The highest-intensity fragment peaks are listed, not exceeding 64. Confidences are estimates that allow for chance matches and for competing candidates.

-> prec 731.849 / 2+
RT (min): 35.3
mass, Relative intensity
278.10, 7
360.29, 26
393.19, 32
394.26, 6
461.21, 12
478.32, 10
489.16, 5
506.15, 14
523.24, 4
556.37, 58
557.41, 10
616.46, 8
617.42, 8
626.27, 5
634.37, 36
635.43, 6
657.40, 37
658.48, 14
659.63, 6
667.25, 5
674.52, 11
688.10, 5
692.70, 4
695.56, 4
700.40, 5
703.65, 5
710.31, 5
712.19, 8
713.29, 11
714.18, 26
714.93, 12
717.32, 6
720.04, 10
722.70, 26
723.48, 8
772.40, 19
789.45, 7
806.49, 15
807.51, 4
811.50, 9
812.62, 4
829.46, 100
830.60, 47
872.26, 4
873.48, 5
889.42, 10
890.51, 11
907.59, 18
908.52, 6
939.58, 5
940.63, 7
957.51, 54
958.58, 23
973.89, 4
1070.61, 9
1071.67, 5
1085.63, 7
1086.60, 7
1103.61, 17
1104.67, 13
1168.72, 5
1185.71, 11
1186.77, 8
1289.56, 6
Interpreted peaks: {"360.29": "y3 +GQR", "556.37": "y5 +PV", "657.40": "y6 +T", "772.40": "y7 +D", "829.46": "y8 +G", "957.51": "y9 +Q", "1070.61": "y10 +L", "1185.71": "y11 +D", "278.10": "b2 +YN", "393.19": "b3 +D", "506.15": "b4 +L", "634.37": "b5 +Q", "806.49": "b7 +GD", "1103.61": "b10 +TPV", "811.50": "y8-H2O", "939.58": "y9-H2O", "489.16": "b4-NH3", "616.46": "b5-H2O", "789.45": "b7-NH3", "889.42": "b8-H2O", "1085.63": "b10-H2O", "478.32": "a4", "722.70": "parent-H2O^2", "394.26": "b3 M+1", "557.41": "y5 M+1", "635.43": "b5 M+1", "658.48": "y6 M+1", "807.51": "b7 M+1", "812.62": "y8-H2O M+1", "830.60": "y8 M+1", "958.58": "y9 M+1", "1071.67": "y10 M+1", "1104.67": "b10 M+1", "1186.77": "y11 M+1"}
First choice: YNDLQGDTPVGQR (0.99)
Calculated monoisotopic mass: 1461.6848 Da
Bond coverage: 8 of 12
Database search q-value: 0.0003
Order taken from the database: Y1-N2, P9-V10, G11-R13

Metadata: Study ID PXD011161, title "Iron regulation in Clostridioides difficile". The material is from Clostridioides difficile 050-P50-2011. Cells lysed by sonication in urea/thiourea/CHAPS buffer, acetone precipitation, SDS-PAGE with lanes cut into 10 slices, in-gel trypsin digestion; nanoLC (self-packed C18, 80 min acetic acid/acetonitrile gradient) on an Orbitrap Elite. Sample details: material: cells (cytoplasmic proteome); genotype: wild type; treatment: low iron; dose: 0.2 µM iron; time: exponential growth phase; medium: Clostridium difficile minimal medium (CDMM). Protein digestion was performed with trypsin. Spectra from LTQ Orbitrap Elite, fragmentation method CID. Expect fragment mass errors of up to 0.5 m/z.